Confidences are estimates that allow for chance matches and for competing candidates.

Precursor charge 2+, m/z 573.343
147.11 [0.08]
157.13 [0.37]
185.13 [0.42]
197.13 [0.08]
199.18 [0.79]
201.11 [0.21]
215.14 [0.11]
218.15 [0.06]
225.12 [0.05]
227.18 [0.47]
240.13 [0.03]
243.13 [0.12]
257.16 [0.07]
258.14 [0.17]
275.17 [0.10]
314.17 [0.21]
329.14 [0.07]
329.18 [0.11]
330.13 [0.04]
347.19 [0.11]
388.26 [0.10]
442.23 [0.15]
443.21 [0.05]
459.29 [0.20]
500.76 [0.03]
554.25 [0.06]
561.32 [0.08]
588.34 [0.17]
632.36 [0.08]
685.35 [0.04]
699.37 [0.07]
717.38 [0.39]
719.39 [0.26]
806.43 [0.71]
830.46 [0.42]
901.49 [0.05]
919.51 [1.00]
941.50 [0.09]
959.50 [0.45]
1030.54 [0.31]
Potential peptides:
1) LIISSATIEAK | secure
Modified residues: none
Calculated monoisotopic mass: 1144.6703 Da
Intensity explained: 49%
Stretches of unproven order: T7-I8
Peak assignments:
y1 +K: 147.11
y2 +A: 218.15
y3 +E: 347.19
y5 +TI: 561.32
y6 +A: 632.36
y7 +S: 719.39
y8 +S: 806.43
y9 +I: 919.51
b2 +LI: 227.18
y3-H2O: 329.18
a2: 199.18
int. TI-H2O: 197.13
int. TI: 215.14
int. IE-H2O: 225.12
int. IE: 243.13
Probably mixed in: LAELEEALQK, charge 2, m/z 572.32; its peaks: b2 185.13, y2 275.17, b3 314.17, y3 388.26, y4 459.29, y5 588.34, b6 685.35, y6 717.38, y7 830.46, y8 959.50, y9 1030.54

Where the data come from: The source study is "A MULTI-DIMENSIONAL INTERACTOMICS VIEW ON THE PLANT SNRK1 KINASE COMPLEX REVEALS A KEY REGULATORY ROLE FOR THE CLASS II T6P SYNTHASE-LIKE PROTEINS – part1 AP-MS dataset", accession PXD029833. Biological source: Arabidopsis thaliana. Cleavage enzyme: trypsin.